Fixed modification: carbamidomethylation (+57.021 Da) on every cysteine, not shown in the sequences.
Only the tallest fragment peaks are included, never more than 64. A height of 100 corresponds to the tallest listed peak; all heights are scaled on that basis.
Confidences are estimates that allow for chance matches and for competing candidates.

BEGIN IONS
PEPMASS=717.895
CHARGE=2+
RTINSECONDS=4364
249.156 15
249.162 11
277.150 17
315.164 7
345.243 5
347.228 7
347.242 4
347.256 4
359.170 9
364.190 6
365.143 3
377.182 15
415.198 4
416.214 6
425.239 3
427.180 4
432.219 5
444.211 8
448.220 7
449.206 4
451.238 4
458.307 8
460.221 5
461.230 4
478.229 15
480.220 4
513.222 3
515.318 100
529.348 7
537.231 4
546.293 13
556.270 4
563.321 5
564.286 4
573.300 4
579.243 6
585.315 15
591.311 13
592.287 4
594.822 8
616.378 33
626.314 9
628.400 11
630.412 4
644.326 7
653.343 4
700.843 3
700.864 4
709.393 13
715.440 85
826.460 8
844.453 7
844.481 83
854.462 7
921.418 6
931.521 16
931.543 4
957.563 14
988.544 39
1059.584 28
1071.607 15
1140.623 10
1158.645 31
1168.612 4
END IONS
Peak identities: {"a2": 249.162, "b2": 277.150, "int(SNI)": 315.164, "y3": 347.228, "b3": 364.190, "int(YSN)": 365.143, "int(SNIE)": 444.211, "b4-H2O": 460.221, "b4": 478.229, "y5": 515.318, "a5": 563.321, "b5-H2O": 573.300, "b5": 591.311, "y6": 628.400, "p-NH3^2": 709.393, "y7": 715.440, "y8-H2O": 826.460, "y8": 844.481, "y9": 957.563, "y10": 1071.607, "y11-H2O": 1140.623, "y11": 1158.645}
Putative IDs:
1. LYSNIESLPASLK (0.99)
Modifications: none; Monoisotopic mass: 1433.7766 Da; Species: Schizosaccharomyces pombe

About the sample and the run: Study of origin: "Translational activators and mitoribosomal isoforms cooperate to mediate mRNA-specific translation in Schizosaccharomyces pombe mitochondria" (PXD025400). The sample was obtained from Schizosaccharomyces pombe 927. Sample details: material: mitochondria; extract: anti-cMyc immunoprecipitate. The peptides result from digestion with trypsin. Data acquired on timsTOF Pro.